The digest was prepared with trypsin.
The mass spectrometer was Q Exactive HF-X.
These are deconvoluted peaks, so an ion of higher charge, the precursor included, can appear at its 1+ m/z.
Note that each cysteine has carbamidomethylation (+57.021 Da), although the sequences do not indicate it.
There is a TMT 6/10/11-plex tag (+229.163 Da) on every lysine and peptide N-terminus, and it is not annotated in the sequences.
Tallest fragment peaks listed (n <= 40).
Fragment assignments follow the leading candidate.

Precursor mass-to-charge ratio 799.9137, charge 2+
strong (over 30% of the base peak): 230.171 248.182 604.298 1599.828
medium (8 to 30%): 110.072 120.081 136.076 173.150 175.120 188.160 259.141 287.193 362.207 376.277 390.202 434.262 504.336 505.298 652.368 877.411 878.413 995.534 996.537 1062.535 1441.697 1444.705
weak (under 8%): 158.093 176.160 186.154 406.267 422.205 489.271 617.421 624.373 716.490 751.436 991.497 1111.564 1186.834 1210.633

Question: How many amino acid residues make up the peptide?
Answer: 11 residues.

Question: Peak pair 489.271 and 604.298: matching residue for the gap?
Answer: Subtraction gives 115.027, which matches the residue mass of aspartate (D) (115.027).

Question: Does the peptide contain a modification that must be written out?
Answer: No, none.

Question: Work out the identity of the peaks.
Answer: [(175.120, "y1 +R"), (995.534, "y8"), (390.202, "b1 +C"), (489.271, "b2 +V"), (604.298, "b3 +D"), (877.411, "b5 +WS"), (158.093, "y1-NH3"), (259.141, "y2-NH3"), (422.205, "y3-NH3"), (362.207, "a1"), (136.076, "Y immonium"), (230.171, "whole tag")]

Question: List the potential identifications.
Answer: CVDWSIAVYTR - 99%

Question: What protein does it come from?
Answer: Staphylococcal nuclease domain-containing protein 1 (SND1, Q7KZF4), residues 296 to 306.

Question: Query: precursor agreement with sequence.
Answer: The error is +0.2 ppm, given a calculated m/z of 799.9136.

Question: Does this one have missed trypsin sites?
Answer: It has none.